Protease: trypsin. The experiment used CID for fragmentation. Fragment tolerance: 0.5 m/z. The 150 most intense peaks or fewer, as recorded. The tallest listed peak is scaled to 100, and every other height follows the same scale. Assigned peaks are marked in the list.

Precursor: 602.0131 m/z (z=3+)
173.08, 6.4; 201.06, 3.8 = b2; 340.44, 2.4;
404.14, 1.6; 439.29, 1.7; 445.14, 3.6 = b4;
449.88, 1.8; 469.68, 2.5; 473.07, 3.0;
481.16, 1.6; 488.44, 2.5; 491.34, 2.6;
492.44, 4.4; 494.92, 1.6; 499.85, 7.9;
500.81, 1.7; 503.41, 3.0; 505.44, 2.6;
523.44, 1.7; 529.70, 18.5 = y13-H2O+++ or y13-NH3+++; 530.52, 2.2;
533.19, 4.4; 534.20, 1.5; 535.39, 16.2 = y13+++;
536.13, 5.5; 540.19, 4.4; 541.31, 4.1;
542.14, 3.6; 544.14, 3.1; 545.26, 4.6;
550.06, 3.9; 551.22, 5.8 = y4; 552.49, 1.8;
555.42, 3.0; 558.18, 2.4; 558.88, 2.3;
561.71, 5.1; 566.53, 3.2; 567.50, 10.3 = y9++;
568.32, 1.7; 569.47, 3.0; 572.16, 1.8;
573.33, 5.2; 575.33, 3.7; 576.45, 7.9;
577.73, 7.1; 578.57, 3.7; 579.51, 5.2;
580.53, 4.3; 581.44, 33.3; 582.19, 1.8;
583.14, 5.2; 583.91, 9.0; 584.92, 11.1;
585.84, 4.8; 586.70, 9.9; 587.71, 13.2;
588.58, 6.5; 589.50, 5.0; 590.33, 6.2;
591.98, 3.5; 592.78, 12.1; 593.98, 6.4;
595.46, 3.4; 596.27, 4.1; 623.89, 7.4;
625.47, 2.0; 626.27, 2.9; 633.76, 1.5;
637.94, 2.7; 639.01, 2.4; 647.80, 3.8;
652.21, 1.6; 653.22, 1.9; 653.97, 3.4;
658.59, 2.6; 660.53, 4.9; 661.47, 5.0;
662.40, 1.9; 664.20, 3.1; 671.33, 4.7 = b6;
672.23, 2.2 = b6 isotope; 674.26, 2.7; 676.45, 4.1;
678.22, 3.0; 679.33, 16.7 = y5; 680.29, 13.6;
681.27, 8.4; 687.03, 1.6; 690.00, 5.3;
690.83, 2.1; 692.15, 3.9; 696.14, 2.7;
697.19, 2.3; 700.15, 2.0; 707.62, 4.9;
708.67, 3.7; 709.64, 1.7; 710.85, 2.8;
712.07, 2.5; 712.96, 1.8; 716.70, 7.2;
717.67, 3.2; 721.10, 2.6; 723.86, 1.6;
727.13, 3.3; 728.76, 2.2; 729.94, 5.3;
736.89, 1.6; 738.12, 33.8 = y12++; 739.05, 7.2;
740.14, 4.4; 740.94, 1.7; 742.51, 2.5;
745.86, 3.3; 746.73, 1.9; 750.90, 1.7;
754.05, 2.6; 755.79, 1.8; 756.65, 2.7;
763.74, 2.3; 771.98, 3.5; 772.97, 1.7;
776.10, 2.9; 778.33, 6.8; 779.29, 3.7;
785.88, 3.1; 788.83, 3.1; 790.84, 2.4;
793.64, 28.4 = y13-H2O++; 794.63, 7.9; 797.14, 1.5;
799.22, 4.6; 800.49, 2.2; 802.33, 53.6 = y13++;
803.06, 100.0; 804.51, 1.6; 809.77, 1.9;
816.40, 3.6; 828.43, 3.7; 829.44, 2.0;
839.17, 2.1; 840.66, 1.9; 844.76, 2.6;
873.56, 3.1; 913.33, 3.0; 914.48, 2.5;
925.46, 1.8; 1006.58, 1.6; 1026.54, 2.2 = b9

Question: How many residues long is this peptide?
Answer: Residues: 15.

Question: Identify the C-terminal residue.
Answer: Lysine (K)

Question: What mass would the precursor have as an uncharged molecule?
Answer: Applying (m/z − 1.00728) × 3 yields 1803.017 Da.

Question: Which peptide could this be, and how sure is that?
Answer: SIEDLLKNIVKEQFK
Match probability: 0.99

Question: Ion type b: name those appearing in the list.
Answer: b2, b4, b6 and b9.

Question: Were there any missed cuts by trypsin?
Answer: 2: after K7 and K11.